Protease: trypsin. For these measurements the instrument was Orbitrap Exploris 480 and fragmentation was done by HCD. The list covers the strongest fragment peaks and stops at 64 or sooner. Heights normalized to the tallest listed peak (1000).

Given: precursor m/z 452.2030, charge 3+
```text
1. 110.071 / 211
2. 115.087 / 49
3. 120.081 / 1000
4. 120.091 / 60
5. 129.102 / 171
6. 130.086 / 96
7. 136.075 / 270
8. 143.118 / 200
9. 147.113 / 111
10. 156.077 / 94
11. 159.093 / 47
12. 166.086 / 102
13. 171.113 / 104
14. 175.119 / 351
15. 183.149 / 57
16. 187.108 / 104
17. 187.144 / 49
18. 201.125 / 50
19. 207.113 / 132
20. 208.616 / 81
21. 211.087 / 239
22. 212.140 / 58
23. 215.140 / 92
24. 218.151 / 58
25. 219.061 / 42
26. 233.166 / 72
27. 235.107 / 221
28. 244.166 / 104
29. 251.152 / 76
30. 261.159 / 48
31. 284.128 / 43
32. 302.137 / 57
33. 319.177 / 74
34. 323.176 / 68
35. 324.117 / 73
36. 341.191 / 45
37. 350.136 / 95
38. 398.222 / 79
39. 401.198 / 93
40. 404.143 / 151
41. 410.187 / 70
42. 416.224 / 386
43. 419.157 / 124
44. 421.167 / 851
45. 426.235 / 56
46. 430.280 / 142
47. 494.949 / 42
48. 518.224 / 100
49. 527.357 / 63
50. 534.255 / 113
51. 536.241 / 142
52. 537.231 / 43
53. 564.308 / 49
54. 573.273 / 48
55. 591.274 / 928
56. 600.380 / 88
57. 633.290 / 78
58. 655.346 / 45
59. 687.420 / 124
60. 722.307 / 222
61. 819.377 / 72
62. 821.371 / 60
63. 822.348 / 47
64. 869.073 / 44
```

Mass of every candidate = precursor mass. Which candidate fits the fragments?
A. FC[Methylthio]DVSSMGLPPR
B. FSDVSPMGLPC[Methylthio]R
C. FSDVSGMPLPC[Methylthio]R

B = FSDVSPMGLPC[Methylthio]R.

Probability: 99%
Assignments:
120.081  F immonium
143.118  internal GL-CO
171.113  internal GL
175.119  y1
187.108  internal VS
207.113  a2
211.087  y3++
235.107  b2
302.137  internal SDV
324.117  y2
350.136  b3
404.143  y3-NH3
410.187  y7++
421.167  y3
518.224  b5-H2O
534.255  y4
536.241  b5
591.274  y5
633.290  b6
722.307  y6
819.377  y7